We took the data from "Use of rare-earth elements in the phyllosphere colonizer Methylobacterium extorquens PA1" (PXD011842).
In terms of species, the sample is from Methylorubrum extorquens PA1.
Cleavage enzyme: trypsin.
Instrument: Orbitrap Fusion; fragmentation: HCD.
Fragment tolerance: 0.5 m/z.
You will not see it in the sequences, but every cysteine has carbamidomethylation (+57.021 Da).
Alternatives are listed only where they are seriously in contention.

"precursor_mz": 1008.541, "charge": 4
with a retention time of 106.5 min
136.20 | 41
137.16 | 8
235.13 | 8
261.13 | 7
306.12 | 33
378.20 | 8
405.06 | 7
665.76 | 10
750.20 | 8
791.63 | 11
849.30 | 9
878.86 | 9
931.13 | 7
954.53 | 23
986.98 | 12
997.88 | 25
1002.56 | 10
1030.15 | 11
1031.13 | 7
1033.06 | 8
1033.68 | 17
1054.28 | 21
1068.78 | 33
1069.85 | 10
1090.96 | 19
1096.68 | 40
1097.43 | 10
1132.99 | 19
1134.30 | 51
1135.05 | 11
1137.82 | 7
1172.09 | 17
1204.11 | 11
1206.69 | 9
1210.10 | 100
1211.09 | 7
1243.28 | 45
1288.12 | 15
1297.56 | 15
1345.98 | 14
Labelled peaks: 791.63 [y14++] | 849.30 [y15++ +D] | 954.53 [y17++ +PL] | 997.88 [y18++ +S] | 665.76 [y18+++] | 1033.06 [y19++ +A] | 1068.78 [y20++ +A] | 1132.99 [y21++ +Q] | 1288.12 [y23++ +YF] | 986.98 [y27+++] | 1030.15 [y28+++ +E] | 1096.68 [y30+++ +QA] | 1134.30 [y31+++ +L] | 1210.10 [y33+++ +NL] | 306.12 [b3 +AAY] | 405.06 [b4 +V] | 1054.28 [b20-H2O++] | 136.20 [Imm-Y]
Top candidate: AAYVNLLQAEGLVDYFQAASPLDEISLLNIGSRPARR
Reliability: strong
Close rivals: none
Mods: none
Formula: C180H288N50O55
Calculated monoisotopic mass: 4030.1276 Da
Residues whose order the peaks leave open: A1-Y3, N5-L6, Q8-A9, G11-D14, Y15-F16, P21-L22, E24-R37